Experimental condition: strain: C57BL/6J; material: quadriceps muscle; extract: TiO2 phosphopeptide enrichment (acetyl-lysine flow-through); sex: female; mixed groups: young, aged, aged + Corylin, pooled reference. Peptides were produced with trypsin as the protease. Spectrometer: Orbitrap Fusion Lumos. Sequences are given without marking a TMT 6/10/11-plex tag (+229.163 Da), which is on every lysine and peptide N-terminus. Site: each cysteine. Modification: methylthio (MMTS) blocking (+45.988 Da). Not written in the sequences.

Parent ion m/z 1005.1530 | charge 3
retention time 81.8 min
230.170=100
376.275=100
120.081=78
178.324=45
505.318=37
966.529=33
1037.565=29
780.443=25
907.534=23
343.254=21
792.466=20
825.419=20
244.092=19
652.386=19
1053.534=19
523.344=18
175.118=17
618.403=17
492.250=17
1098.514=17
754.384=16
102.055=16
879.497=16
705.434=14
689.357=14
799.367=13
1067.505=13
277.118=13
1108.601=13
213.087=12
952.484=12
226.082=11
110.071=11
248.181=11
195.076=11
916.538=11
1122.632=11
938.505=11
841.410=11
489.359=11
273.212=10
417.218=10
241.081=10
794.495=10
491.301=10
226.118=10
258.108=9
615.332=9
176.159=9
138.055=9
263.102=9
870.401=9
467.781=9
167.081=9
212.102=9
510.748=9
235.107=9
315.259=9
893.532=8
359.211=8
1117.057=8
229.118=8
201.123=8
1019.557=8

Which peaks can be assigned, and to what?
* 102.055 = imm E
* 120.081 = imm F
* 201.123 = int SL
* 229.118 = int LD
* 230.170 = whole tag
* 235.107 = int DF-CO
* 258.108 = int EQ
* 263.102 = int DF
* 277.118 = int FE
* 315.259 = a1+
* 343.254 = b1+
* 376.275 = y1+
* 492.250 = b2+
* 505.318 = y2+
* 618.403 = y3+
* 705.434 = y4+
* 754.384 = b4+
* 792.466 = y5+
* 825.419 = b5+
* 841.410 = y21+++
* 879.497 = y6+
* 938.505 = b6+
* 966.529 = y7+
* 1019.557 = y8-H2O+
* 1037.565 = y8+
* 1053.534 = b7+
* 1108.601 = y9+

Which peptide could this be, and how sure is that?
LCYVALDFEQEM(ox)ATAASSSSLEK (0.99)